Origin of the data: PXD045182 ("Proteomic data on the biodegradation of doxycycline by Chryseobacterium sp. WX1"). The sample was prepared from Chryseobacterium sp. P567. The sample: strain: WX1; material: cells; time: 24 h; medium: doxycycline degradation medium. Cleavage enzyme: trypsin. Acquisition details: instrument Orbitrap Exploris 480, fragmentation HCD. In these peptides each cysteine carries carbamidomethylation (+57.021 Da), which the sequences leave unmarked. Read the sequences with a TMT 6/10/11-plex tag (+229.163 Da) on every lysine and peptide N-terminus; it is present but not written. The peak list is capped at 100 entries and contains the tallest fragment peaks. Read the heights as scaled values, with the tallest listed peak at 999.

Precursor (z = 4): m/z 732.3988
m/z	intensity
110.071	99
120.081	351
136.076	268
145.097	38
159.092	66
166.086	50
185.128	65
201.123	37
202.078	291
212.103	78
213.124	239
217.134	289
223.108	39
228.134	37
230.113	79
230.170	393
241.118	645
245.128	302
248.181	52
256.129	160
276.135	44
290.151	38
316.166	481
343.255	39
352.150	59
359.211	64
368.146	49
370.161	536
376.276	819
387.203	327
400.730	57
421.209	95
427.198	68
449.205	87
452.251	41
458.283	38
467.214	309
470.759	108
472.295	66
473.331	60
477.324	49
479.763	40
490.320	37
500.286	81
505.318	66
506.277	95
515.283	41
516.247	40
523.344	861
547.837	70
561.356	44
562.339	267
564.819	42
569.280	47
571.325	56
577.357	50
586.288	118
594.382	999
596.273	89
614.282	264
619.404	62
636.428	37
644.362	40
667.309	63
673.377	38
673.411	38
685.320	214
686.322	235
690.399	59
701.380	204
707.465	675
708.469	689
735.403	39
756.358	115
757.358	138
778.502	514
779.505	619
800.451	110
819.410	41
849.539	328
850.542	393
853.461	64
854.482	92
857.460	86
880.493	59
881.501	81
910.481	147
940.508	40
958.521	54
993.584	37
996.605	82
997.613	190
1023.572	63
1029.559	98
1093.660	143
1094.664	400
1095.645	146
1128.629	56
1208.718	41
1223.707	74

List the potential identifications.
EVWGVGTAVVTTQFQALGYQGEK
Assignment confidence: secure, 99%

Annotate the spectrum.
immonium F = 120.081 | immonium Y = 136.076 | immonium W = 159.092 | whole tag = 230.170 | b(1) = 359.211 | y(1) = 376.276 | b(2) = 458.283 | y(2) = 505.318 | y(3) = 562.339 | b(3) = 644.362 | y(4)-NH3 = 673.377 | y(4) = 690.399 | b(4) = 701.380 | b(5) = 800.451 | y(5) = 853.461 | y(6) = 910.481 | b(7)-H2O = 940.508 | b(7) = 958.521 | y(7) = 1023.572 | b(8) = 1029.559 | b(9) = 1128.629

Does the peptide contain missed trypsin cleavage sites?
It has none.

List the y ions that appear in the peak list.
y1, y2, y3, y4, y5, y6 and y7.

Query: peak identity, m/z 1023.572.
m/z 1023.572 is labelled y(7), which refers to the last 7 residues (LGYQGEK), charge 1+.

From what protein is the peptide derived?
Branched-chain-amino-acid aminotransferase (EU348_21215, A0A411DT64, Chryseobacterium indologenes), residues 289 to 311.